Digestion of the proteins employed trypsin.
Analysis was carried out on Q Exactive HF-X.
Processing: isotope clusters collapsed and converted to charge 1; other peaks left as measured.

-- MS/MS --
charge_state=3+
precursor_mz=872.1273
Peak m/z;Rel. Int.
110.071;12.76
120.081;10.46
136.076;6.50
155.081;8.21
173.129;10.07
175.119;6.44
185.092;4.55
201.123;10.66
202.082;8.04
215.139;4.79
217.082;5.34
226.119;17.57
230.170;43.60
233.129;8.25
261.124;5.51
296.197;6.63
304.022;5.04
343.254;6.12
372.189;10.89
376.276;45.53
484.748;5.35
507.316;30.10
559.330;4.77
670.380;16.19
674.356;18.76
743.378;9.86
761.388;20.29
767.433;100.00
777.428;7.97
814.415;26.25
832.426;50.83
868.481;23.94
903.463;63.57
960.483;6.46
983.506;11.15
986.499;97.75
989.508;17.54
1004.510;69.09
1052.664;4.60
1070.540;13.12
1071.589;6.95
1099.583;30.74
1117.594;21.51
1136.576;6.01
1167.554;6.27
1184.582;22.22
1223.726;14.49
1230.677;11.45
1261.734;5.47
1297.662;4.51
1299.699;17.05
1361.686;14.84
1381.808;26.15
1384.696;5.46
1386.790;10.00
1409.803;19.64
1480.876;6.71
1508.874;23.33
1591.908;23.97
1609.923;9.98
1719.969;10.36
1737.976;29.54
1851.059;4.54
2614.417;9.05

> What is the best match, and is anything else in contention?
(+229.16)-LSEDSAATLLSINSDTPYMK(+229.16)
Probability: 99%
Other possibilities: none in contention

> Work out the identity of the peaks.
376.276 -> y1; 507.316 -> y2; 670.380 -> y3; 767.433 -> y4; 868.481 -> y5; 983.506 -> y6; 1070.540 -> y7; 1184.582 -> y8; 1297.662 -> y9; 1384.696 -> y10; 343.254 -> b1; 559.330 -> b3; 674.356 -> b4; 761.388 -> b5; 832.426 -> b6; 903.463 -> b7; 1004.510 -> b8; 1117.594 -> b9; 1230.677 -> b10; 1167.554 -> y8-NH3; 743.378 -> b5-H2O; 814.415 -> b6-H2O; 986.499 -> b8-H2O; 1099.583 -> b9-H2O; 1299.699 -> b11-H2O; 173.129 -> internal-LS-CO; 201.123 -> internal-LS; 202.082 -> internal-NS; 215.139 -> internal-TL; 217.082 -> internal-SE; 233.129 -> internal-PY-CO; 261.124 -> internal-PY; 136.076 -> immonium Y; 230.170 -> cleaved tag

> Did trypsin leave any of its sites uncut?
Missed sites: 0.